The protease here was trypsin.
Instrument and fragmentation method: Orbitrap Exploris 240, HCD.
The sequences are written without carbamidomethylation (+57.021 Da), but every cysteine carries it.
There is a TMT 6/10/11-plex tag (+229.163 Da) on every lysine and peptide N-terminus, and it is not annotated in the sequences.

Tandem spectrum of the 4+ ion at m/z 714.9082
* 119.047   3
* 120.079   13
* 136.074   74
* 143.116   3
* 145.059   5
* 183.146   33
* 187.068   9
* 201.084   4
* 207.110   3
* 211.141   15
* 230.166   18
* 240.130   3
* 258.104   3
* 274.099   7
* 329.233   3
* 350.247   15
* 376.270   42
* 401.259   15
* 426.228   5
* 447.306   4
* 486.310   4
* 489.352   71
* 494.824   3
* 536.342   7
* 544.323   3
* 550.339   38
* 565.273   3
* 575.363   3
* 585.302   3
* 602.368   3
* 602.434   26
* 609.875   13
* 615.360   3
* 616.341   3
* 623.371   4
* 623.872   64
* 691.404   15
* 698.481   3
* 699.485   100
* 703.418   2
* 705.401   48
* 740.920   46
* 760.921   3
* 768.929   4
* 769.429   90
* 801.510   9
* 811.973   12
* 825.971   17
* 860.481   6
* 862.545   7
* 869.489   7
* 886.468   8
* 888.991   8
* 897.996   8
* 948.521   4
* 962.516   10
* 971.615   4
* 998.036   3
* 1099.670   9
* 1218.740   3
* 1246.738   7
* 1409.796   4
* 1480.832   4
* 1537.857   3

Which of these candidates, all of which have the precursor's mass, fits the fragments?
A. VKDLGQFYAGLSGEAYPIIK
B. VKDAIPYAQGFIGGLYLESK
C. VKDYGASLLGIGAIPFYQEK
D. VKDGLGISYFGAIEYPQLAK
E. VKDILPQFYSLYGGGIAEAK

Answer: A, VKDLGQFYAGLSGEAYPIIK. b and y ions that find a matching peak: 26 for A, 4 for B, 5 for C, 7 for D and 5 for E.

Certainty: 0.99
Fragment annotation:
- y4, 699.49
- b10++, 769.43
- imm(Y), 136.07
- y2, 489.35
- b7++, 623.87
- b8++, 705.40
- b9++, 740.92
- y1, 376.27
- b6++, 550.34
- PI-CO internal, 183.15
- y3, 602.43
- whole tag, 230.17
- b11++, 825.97
- y4++, 350.25
- PI internal, 211.14
- b3++, 401.26
- imm(F), 120.08
- b14++, 962.52
- b3, 801.51
- b6, 1099.67
- GE internal, 187.07
- b13-H2O++, 888.99
- b13++, 898.00
- SGE internal, 274.10
- y5, 862.55
- b12++, 869.49
- b7, 1246.74
- b12-H2O++, 860.48
- SG internal, 145.06
- b8, 1409.80
- b9, 1480.83
- b5++, 486.31
- b5, 971.62
- EA internal, 201.08
- b15++, 998.04
- b10, 1537.86
- GEA internal, 258.10
- b7-NH3++, 615.36
- b10-NH3++, 760.92
- a7, 1218.74
- b1, 329.23